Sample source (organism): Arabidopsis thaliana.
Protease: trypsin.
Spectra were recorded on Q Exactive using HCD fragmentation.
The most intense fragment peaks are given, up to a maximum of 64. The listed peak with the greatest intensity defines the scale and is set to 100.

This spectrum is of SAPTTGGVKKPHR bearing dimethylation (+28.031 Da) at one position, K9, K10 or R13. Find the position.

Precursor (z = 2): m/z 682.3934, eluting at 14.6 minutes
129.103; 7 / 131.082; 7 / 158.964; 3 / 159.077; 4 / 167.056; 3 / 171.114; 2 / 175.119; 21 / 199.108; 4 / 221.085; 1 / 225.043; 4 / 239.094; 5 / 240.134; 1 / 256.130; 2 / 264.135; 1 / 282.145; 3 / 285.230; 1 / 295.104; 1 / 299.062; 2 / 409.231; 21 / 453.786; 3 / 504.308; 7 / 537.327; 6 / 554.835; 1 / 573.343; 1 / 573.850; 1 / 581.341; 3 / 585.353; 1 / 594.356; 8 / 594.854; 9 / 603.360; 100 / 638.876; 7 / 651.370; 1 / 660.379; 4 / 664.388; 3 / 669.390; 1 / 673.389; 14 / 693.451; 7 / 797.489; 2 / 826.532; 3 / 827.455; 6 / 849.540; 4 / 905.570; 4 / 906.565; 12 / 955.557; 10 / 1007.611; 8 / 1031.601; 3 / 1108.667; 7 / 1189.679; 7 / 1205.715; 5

The modified residue is K9: SAPTTGGVK(+28.03)KPHR. y4+ at 537.327 and b9+ at 827.455 will fit K9 but will not fit K10. y1+ at 175.119, y3+ at 409.231 and b10+ at 955.557: consistent with K9, not with R13.

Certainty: 0.90
Ion assignments: a2+ (131.082) | b2+ (159.077) | internal PT-CO (171.114) | y1+ (175.119) | internal PT (199.108) | b3+ (256.130) | internal K(+28.03)K (285.230) | y3+ (409.231) | y8++ (453.786) | y9++ (504.308) | y4+ (537.327) | y10++ (554.835) | y11-H2O++ (594.356) | y11-NH3++ (594.854) | y11++ (603.360) | y12++ (638.876) | parent-H2O++ (673.389) | y5+ (693.451) | b9+ (827.455) | y7+ (849.540) | y8+ (906.565) | b10+ (955.557) | y9+ (1007.611) | y10+ (1108.667) | b12+ (1189.679) | y11+ (1205.715)